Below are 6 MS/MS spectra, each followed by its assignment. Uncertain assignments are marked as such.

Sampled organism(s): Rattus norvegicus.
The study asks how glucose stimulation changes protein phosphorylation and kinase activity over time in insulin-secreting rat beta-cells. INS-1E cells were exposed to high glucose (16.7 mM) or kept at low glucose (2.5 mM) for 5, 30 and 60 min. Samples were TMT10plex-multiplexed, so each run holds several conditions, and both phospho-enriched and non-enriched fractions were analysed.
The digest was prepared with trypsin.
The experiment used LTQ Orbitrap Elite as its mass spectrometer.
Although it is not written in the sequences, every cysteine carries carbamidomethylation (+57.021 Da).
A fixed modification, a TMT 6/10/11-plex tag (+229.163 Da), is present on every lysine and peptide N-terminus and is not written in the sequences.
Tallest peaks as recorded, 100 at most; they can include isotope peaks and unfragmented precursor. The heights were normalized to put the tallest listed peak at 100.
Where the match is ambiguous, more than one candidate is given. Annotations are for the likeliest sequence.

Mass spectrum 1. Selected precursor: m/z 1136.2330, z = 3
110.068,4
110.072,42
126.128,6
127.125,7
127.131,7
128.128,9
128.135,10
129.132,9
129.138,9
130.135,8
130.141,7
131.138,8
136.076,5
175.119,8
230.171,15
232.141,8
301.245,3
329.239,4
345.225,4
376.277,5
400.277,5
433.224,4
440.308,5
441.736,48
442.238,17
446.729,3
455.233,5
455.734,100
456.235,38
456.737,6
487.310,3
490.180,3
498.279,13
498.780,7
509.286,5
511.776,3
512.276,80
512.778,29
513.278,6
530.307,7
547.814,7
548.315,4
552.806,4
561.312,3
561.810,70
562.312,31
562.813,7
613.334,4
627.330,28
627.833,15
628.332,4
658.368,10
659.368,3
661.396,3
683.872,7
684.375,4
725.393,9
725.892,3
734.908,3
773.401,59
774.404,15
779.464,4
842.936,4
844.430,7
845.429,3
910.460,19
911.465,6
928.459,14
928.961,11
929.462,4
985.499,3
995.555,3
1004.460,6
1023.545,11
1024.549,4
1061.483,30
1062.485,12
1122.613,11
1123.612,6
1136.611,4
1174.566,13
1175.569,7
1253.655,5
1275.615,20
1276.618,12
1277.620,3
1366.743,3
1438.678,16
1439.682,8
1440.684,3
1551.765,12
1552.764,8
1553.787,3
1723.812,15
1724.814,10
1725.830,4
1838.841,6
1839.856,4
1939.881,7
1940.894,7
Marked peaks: imm H = 110.072 | reporter = 126.128 | reporter = 127.125 | reporter = 127.131 | reporter = 128.128 | reporter = 128.135 | reporter = 129.132 | reporter = 129.138 | reporter = 130.135 | reporter = 130.141 | reporter = 131.138 | imm Y = 136.076 | y1 = 175.119 | whole tag = 230.171 | y2 = 232.141 | a1 = 301.245 | b1 = 329.239 | y3 = 345.225 | b2 = 400.277 | b7-H2O^2 = 446.729 | b7^2 = 455.734 | b7^2+i = 456.235 | b7^2+2i = 456.737 | b3 = 487.310 | b8^2 = 512.276 | b8^2+i = 512.778 | b8^2+2i = 513.278 | y5 = 530.307 | b9-H2O^2 = 552.806 | b9^2 = 561.810 | b9^2+i = 562.312 | b9^2+2i = 562.813 | b10^2 = 627.330 | b10^2+i = 627.833 | b10^2+2i = 628.332 | b5 = 658.368 | b5+i = 659.368 | b11^2 = 683.872 | b11^2+i = 684.375 | b12-H2O^2 = 725.393 | b12-H2O^2+i = 725.892 | b6 = 773.401 | b6+i = 774.404 | y8 = 844.430 | y8+i = 845.429 | b7 = 910.460 | b7+i = 911.465 | b16^2 = 928.459 | b16^2+i = 928.961 | b16^2+2i = 929.462 | a8 = 995.555 | y9 = 1004.460 | b8 = 1023.545 | b8+i = 1024.549 | y10 = 1061.483 | y10+i = 1062.485 | b9 = 1122.613 | b9+i = 1123.612 | y11 = 1174.566 | y11+i = 1175.569 | b10 = 1253.655 | y12 = 1275.615 | y12+i = 1276.618 | y12+2i = 1277.620 | b11 = 1366.743 | y13 = 1438.678 | y13+i = 1439.682 | y13+2i = 1440.684 | y14 = 1551.765 | y14+i = 1552.764 | y16 = 1723.812 | y16+i = 1724.814 | y16+2i = 1725.830 | y17 = 1838.841 | y17+i = 1839.856 | y18 = 1939.881 | y18+i = 1940.894
Rank 1: VASGNDHLVMLTTDGDLYTLGCGEQGQLGR 99%

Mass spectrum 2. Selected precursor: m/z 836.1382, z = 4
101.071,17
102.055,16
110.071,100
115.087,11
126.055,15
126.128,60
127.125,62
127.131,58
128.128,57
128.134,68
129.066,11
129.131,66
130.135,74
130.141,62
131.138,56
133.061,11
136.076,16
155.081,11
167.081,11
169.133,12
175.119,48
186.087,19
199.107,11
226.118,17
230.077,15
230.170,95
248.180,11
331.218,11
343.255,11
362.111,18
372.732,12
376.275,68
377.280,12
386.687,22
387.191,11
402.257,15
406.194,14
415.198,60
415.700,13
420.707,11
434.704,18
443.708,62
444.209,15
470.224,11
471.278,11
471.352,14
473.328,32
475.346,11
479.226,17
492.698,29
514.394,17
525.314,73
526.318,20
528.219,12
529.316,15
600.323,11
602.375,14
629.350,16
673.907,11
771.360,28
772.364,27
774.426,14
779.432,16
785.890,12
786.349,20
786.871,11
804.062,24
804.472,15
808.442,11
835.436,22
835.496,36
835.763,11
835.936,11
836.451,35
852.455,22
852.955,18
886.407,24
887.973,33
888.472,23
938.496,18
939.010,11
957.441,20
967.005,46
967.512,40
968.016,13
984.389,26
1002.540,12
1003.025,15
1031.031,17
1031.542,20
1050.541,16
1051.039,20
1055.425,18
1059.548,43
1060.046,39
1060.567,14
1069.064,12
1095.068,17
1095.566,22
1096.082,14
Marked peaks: imm E = 102.055 | reporter = 126.128 | reporter = 127.125 | reporter = 127.131 | reporter = 128.128 | reporter = 128.134 | reporter = 129.131 | reporter = 130.135 | reporter = 130.141 | reporter = 131.138 | y1 = 175.119 | internal GGA = 186.087 | internal GDG = 230.077 | whole tag = 230.170 | b1 = 331.218 | b2 = 402.257 | b3-H3PO4 = 471.278 | y5 = 525.314 | y5+i = 526.318 | b4-H3PO4 = 600.323 | y8-H3PO4 = 804.472 | y18-H3PO4^2 = 852.455 | y18-H3PO4^2+i = 852.955 | b8-H3PO4 = 886.407 | y19-H3PO4^2 = 887.973 | y19-H3PO4^2+i = 888.472 | y20-H3PO4^2 = 938.496 | b9-H3PO4 = 957.441 | y21-H3PO4^2 = 967.005 | y21-H3PO4^2+i = 967.512 | y21-H3PO4^2+2i = 968.016 | b8 = 984.389 | y22-H3PO4^2 = 1002.540 | y23-H3PO4^2 = 1031.031 | b9 = 1055.425 | y24-H3PO4^2 = 1059.548 | y24-H3PO4^2+i = 1060.046 | y25-H3PO4^2 = 1095.068 | y25-H3PO4^2+i = 1095.566
Rank 1: TAS[+79.9663]EGDGGAAGGAGTAGGRPMSVAGSPLS[+79.9663]PGPVR 95%

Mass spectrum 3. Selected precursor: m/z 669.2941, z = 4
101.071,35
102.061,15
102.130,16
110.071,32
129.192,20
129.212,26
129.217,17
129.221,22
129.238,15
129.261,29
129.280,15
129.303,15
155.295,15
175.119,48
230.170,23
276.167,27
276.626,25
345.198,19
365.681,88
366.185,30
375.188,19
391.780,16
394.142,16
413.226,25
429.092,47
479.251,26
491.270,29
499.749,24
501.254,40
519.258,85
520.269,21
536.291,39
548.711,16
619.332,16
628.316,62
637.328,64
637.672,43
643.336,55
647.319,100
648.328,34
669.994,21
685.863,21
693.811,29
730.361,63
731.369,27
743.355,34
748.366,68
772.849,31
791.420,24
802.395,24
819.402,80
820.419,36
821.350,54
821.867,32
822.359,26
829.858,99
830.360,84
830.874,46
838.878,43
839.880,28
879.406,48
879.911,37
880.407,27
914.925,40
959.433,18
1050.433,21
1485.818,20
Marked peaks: imm Q = 101.071 | imm H = 110.071 | y1 = 175.119 | whole tag = 230.170 | y2 = 276.167 | b1 = 345.198 | y3 = 413.226 | a3 = 491.270 | b3-H2O = 501.254 | b3 = 519.258 | y5 = 628.316 | b4 = 647.319 | b4+i = 648.328 | y12-H3PO4^2 = 693.811 | b5-H2O = 730.361 | b5-H2O+i = 731.369 | y6 = 743.355 | b5 = 748.366 | y14-H3PO4^2 = 772.849 | b6 = 819.402 | y15-H3PO4^2 = 829.858 | y15-H3PO4^2+i = 830.360 | y16-H3PO4^2 = 879.406 | y16-H3PO4^2+i = 879.911 | y16-H3PO4^2+2i = 880.407 | y17-H3PO4^2 = 914.925 | y8 = 959.433
Rank 1: DSSQTAVNSASRS[+79.9663]DSEDSQHTR 40% or DSSQTAVNSAS[+79.9663]RSDSEDSQHTR 30% or DSSQTAVNS[+79.9663]ASRSDSEDSQHTR 15% or DSSQTAVNSASRSDS[+79.9663]EDSQHTR 10%

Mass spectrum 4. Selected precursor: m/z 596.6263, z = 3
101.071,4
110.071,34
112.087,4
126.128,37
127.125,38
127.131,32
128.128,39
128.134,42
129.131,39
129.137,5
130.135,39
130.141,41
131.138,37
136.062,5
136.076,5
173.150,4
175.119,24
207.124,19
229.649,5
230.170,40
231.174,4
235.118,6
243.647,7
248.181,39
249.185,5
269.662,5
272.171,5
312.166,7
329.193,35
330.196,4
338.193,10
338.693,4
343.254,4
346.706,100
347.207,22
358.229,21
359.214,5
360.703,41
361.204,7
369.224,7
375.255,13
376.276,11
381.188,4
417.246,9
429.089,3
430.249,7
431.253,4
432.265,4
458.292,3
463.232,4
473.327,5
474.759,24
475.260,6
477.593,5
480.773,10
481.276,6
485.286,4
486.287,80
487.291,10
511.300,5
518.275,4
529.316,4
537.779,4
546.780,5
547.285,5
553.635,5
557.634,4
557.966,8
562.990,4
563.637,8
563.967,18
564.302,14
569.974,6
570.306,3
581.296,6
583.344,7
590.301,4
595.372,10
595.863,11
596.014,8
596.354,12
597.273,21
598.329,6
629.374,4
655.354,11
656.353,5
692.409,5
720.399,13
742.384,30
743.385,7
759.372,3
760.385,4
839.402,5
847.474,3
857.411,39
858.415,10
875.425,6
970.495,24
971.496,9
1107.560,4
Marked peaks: imm Q = 101.071 | imm H = 110.071 | imm R-NH3 = 112.087 | reporter = 126.128 | reporter = 127.125 | reporter = 127.131 | reporter = 128.128 | reporter = 128.134 | reporter = 129.131 | reporter = 129.137 | reporter = 130.135 | reporter = 130.141 | reporter = 131.138 | y1 = 175.119 | internal PH-CO = 207.124 | whole tag = 230.170 | whole tag+i = 231.174 | internal PH = 235.118 | y3-NH3 = 312.166 | y3 = 329.193 | y3+i = 330.196 | b1 = 358.229 | b4^2 = 360.703 | b4^2+i = 361.204 | b5^2 = 417.246 | a2 = 458.292 | internal PHLD = 463.232 | b6^2 = 474.759 | b6^2+i = 475.260 | b2 = 486.287 | b2+i = 487.291 | y5-H2O = 511.300 | b7^2 = 518.275 | b8-H2O^2 = 537.779 | b8^2 = 546.780 | b8^2+i = 547.285 | prec-H3PO4^3 = 563.967 | prec-H3PO4^3+i = 564.302 | b9-H3PO4^2 = 581.296 | b3 = 583.344 | y6-H3PO4 = 598.329 | y7-H3PO4 = 655.354 | y7-H3PO4+i = 656.353 | a4 = 692.409 | b4 = 720.399 | y8-H3PO4 = 742.384 | y8-H3PO4+i = 743.385 | y9-H3PO4 = 857.411 | y9-H3PO4+i = 858.415 | y10-H3PO4 = 970.495 | y10-H3PO4+i = 971.496 | y11-H3PO4 = 1107.560
Rank 1: QQPHLDSGS[+79.9663]LSPGR 55% or QQPHLDSGSLS[+79.9663]PGR 40%

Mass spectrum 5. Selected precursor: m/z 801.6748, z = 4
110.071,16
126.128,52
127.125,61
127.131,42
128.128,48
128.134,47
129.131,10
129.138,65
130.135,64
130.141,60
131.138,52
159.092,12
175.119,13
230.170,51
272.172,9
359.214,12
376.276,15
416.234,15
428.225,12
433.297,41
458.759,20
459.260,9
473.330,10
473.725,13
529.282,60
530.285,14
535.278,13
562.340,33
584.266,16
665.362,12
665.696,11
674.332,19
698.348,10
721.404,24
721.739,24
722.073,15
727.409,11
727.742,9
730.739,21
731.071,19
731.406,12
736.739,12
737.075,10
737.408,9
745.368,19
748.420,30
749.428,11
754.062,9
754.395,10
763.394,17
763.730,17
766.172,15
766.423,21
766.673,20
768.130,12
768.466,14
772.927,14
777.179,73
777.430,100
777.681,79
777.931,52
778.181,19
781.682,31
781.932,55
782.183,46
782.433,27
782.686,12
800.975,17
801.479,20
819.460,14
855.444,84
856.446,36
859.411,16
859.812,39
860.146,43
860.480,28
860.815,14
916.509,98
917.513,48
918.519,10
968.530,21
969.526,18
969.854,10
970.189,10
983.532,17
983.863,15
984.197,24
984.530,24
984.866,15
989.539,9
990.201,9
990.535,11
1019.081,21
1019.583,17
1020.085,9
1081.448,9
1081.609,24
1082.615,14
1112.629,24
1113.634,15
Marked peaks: reporter = 126.128 | reporter = 127.125 | reporter = 127.131 | reporter = 128.128 | reporter = 128.134 | reporter = 129.131 | reporter = 129.138 | reporter = 130.135 | reporter = 130.141 | reporter = 131.138 | imm W = 159.092 | whole tag = 230.170 | b1 = 359.214 | y1 = 376.276 | y2 = 433.297 | y6^2 = 458.759 | y6^2+i = 459.260 | b3-H3PO4 = 529.282 | b3-H3PO4+i = 530.285 | b8-H3PO4^2 = 535.278 | y3 = 562.340 | b8^2 = 584.266 | y4 = 748.420 | y4+i = 749.428 | b17^3 = 763.394 | b17^3+i = 763.730 | prec-H3PO4^4 = 777.179 | prec-H3PO4^4+i = 777.430 | prec-H3PO4^4+2i = 777.681 | prec-H3PO4^4+3i = 777.931 | y5 = 819.460 | y20^3 = 859.812 | y20^3+i = 860.146 | y20^3+2i = 860.480 | y20^3+3i = 860.815 | y6 = 916.509 | y6+i = 917.513 | y6+2i = 918.519 | y15^2 = 1019.081 | y15^2+i = 1019.583 | y15^2+2i = 1020.085 | y8 = 1112.629 | y8+i = 1113.634
Rank 1: ETS[+79.9663]PTRGEPVGGQKEPVPAWEGK 80% or ET[+79.9663]SPTRGEPVGGQKEPVPAWEGK 15%

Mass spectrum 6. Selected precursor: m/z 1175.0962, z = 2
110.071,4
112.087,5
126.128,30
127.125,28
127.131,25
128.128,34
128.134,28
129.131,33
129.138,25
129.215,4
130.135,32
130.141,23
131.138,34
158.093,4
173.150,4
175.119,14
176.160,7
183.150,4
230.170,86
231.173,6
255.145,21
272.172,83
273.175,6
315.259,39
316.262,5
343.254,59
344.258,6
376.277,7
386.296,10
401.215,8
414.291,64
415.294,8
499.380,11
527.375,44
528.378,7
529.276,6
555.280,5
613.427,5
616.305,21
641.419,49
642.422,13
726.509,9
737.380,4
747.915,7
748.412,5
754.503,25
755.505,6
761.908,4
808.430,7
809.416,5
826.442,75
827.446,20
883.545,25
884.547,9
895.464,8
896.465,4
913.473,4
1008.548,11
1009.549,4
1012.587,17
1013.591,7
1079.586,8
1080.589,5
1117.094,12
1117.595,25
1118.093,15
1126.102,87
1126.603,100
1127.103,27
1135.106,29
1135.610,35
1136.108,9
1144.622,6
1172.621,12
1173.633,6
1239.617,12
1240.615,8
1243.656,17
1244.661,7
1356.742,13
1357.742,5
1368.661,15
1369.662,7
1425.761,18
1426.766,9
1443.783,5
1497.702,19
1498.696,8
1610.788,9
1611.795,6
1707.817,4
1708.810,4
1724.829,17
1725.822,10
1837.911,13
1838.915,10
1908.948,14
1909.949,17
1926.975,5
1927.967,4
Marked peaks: imm R-NH3 = 112.087 | reporter = 126.128 | reporter = 127.125 | reporter = 127.131 | reporter = 128.128 | reporter = 128.134 | reporter = 129.131 | reporter = 129.138 | reporter = 130.135 | reporter = 130.141 | reporter = 131.138 | y1-NH3 = 158.093 | y1 = 175.119 | whole tag = 230.170 | whole tag+i = 231.173 | y2-NH3 = 255.145 | y2 = 272.172 | y2+i = 273.175 | a1 = 315.259 | a1+i = 316.262 | b1 = 343.254 | b1+i = 344.258 | a2 = 386.296 | y3 = 401.215 | b2 = 414.291 | b2+i = 415.294 | a3 = 499.380 | b3 = 527.375 | b3+i = 528.378 | y4 = 529.276 | internal PISQE = 555.280 | a4 = 613.427 | y5 = 616.305 | b4 = 641.419 | b4+i = 642.422 | a5 = 726.509 | b5 = 754.503 | b5+i = 755.505 | y7-H2O = 808.430 | y7-NH3 = 809.416 | y7 = 826.442 | y7+i = 827.446 | b6 = 883.545 | b6+i = 884.547 | y8-H3PO4 = 895.464 | y8-H3PO4+i = 896.465 | y9-H3PO4 = 1008.548 | y9-H3PO4+i = 1009.549 | b7 = 1012.587 | b7+i = 1013.591 | y10-H3PO4 = 1079.586 | y10-H3PO4+i = 1080.589 | prec-H3PO4^2 = 1126.102 | prec-H3PO4^2+i = 1126.603 | prec-H3PO4^2+2i = 1127.103 | a8 = 1144.622 | b8 = 1172.621 | b8+i = 1173.633 | y11-H3PO4 = 1239.617 | y11-H3PO4+i = 1240.615 | b9 = 1243.656 | b9+i = 1244.661 | b10 = 1356.742 | b10+i = 1357.742 | y12-H3PO4 = 1368.661 | y12-H3PO4+i = 1369.662 | b11-H3PO4 = 1425.761 | b11-H3PO4+i = 1426.766 | y13-H3PO4 = 1497.702 | y13-H3PO4+i = 1498.696 | y14-H3PO4 = 1610.788 | y14-H3PO4+i = 1611.795 | y15-H3PO4 = 1724.829 | y15-H3PO4+i = 1725.822 | y16-H3PO4 = 1837.911 | y16-H3PO4+i = 1838.915 | y17-H3PO4 = 1908.948 | y17-H3PO4+i = 1909.949
Rank 1: IALNLEECALS[+79.9663]PISQEPR 99%